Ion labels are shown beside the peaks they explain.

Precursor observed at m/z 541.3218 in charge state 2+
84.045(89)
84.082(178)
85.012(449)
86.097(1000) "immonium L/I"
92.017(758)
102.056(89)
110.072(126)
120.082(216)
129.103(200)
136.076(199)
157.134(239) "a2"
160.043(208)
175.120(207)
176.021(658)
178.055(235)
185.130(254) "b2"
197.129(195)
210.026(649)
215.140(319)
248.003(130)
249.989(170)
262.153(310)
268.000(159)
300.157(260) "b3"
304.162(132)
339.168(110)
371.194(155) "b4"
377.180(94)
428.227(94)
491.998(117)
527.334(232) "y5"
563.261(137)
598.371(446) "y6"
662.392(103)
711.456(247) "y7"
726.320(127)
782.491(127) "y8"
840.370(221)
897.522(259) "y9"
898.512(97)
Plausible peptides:
- LADALAGRPVV (0.98)
Molecular formula: C48H84N14O14 | Error: -0.1 ppm | Bond coverage: 5 of 10 | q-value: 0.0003 | Neutral mass: 1080.629 Da | Order not shown by the fragments: L1-A2, G7-V11

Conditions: Cleaved with trypsin. Data acquired on Q Exactive.